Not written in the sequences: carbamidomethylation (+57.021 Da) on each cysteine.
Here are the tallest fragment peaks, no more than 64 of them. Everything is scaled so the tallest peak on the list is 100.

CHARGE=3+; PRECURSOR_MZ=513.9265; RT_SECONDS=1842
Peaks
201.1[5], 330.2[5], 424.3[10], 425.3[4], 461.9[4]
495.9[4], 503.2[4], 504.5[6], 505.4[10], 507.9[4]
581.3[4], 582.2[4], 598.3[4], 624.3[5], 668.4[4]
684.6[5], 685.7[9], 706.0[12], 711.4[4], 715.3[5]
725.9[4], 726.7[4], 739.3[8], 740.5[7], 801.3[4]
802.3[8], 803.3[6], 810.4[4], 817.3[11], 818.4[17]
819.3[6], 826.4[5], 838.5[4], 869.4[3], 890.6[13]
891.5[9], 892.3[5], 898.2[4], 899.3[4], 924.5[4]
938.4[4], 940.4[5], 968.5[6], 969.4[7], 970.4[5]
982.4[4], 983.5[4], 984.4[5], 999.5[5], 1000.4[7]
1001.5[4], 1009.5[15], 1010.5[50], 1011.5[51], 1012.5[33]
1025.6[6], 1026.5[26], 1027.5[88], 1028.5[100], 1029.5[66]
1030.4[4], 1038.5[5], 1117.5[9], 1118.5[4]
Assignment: ATPHISDSIVNEEK, 90%
Molecular formula: C65H106N18O25 | Monoisotopic mass: 1538.7577 Da | Matched intensity: 12% | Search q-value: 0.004 | Organism: Saccharomyces cerevisiae | Stretches of unproven order: A1-H4, I5-S6, I9-V10, N11-E13
Ions assigned: 424.3: c4; 503.2: z4; 624.3: c6; 706.0: c13^2+; 715.3: z6; 739.3: c7; 802.3: z7; 818.4: y7; 826.4: c8; 1038.5: c10; 1117.5: z10

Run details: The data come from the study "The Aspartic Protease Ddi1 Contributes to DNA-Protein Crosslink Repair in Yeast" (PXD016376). The material is from Saccharomyces cerevisiae. Proteins were subjected to digestion with trypsin. Instrument and fragmentation method: Orbitrap Fusion, EThcD. Fragments were measured at unit resolution, so match them within 0.5 m/z.